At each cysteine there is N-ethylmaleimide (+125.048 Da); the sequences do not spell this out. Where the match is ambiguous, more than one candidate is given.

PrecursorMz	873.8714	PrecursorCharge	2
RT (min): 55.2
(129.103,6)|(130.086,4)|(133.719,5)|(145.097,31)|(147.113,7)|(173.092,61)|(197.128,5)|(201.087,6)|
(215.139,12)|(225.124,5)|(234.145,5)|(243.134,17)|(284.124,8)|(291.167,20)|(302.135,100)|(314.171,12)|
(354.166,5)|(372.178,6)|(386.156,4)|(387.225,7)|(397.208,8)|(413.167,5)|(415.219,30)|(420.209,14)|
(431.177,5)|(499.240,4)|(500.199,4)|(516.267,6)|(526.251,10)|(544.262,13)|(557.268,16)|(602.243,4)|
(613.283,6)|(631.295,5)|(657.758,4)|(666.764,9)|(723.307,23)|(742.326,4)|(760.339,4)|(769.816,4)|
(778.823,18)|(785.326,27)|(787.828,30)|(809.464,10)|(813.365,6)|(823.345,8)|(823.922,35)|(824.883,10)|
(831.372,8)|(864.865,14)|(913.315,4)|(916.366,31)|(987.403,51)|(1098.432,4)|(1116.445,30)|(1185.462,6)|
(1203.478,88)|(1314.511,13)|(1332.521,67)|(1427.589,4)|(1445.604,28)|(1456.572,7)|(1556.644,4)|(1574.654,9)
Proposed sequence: TAELESEAMCHEGSK (confidence 0.99)
Modified residues: only the fixed ones
Monoisotopic mass: 1745.7237 Da
Error: +2.6 ppm
Share of listed intensity explained: 91%
Cleavages seen: 14 of 14
Source protein: Coronin (coro, A0A0B4KEJ7)
Organism: Drosophila melanogaster
Measured neutral mass: 1745.728 Da
Order not fixed by the main ion series: none
Explained peaks: y1-H2O at 129.103, y1-NH3 at 130.086, a2 at 145.097, y1 at 147.113, b2 at 173.092, internal AE at 201.087, internal EL-CO at 215.139, internal EL-H2O at 225.124, y2 at 234.145, internal EL at 243.134, b3-H2O at 284.124, y3 at 291.167, b3 at 302.135, internal AEL at 314.171, internal ELE-H2O at 354.166, internal ELE at 372.178, a4 at 387.225, b4-H2O at 397.208, b4 at 415.219, y4 at 420.209, a5 at 516.267, b5-H2O at 526.251, b5 at 544.262, y5 at 557.268, y10++ at 602.243, b6-H2O at 613.283, b6 at 631.295, y11-H2O++ at 657.758, y11++ at 666.764, y12++ at 723.307, b7-H2O at 742.326, b7 at 760.339, y13-H2O++ at 778.823, y6 at 785.326, y13++ at 787.828, b8-H2O at 813.365, y14++ at 823.345, b8 at 831.372, prec-H2O++ at 864.865, y7 at 916.366, y8 at 987.403, y9-H2O at 1098.432, y9 at 1116.445, y10-H2O at 1185.462, y10 at 1203.478, y11-H2O at 1314.511, y11 at 1332.521, y12-H2O at 1427.589, y12 at 1445.604, b12 at 1456.572, y13-H2O at 1556.644, y13 at 1574.654

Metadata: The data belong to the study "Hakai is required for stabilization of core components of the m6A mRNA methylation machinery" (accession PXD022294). The sample was taken from Drosophila melanogaster. Sample details: strain: S2R+; material: cells; silac mix: Hakai knockdown (heavy) vs lacZ control knockdown (light), forward. The protease used was trypsin. Fragmentation: HCD; instrument: Q Exactive Plus.